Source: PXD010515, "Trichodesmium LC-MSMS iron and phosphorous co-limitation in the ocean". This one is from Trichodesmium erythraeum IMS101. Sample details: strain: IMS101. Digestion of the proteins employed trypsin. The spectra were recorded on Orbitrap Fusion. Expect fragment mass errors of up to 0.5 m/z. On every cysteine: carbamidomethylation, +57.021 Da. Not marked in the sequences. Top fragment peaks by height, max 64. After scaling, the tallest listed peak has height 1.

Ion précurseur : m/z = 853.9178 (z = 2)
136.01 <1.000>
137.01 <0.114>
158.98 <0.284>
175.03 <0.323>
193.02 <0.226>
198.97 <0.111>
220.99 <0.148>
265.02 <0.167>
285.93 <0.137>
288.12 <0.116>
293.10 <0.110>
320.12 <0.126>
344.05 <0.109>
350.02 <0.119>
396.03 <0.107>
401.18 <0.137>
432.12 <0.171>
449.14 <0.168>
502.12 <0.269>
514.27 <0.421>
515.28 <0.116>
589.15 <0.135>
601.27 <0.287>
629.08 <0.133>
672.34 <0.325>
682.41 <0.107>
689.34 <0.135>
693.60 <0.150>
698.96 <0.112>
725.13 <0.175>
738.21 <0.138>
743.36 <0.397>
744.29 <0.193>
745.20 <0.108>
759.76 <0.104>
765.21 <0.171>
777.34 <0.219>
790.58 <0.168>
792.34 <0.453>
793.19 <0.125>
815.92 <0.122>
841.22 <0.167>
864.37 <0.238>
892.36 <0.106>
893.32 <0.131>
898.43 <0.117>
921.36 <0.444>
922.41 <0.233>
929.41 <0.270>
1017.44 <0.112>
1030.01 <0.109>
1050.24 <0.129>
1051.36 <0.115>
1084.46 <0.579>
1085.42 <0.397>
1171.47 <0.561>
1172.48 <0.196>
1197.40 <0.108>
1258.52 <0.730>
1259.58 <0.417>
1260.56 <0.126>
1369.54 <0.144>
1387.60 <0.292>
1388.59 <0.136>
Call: VGYESSYEYDLILR
P(correct): 0.99
Mods: none
Formula: C78H115N17O26
Error: +0.7 ppm
Intensity explained: 50%
Bonds covered: 10 of 13
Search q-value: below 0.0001
Source protein: Glycosyl transferase, family 2 (Tery_2707, Q111C8)
Location: 995-1008
Taxon: Trichodesmium erythraeum
Neutral mass: 1705.821 Da
Order not shown by the fragments: V1-Y3, Y9-D10
Peak labels: 136.01 is Imm-Y; 175.03 is y1; 288.12 is y2; 320.12 is b3; 401.18 is y3; 449.14 is b4; 514.27 is y4; 515.28 is y4 iso1; 792.34 is y6; 793.19 is y6 iso1; 921.36 is y7; 922.41 is y7 iso1; 1084.46 is y8; 1085.42 is y8 iso1; 1171.47 is y9; 1172.48 is y9 iso1; 1258.52 is y10; 1259.58 is y10 iso1; 1369.54 is y11-18; 1387.60 is y11; 1388.59 is y11 iso1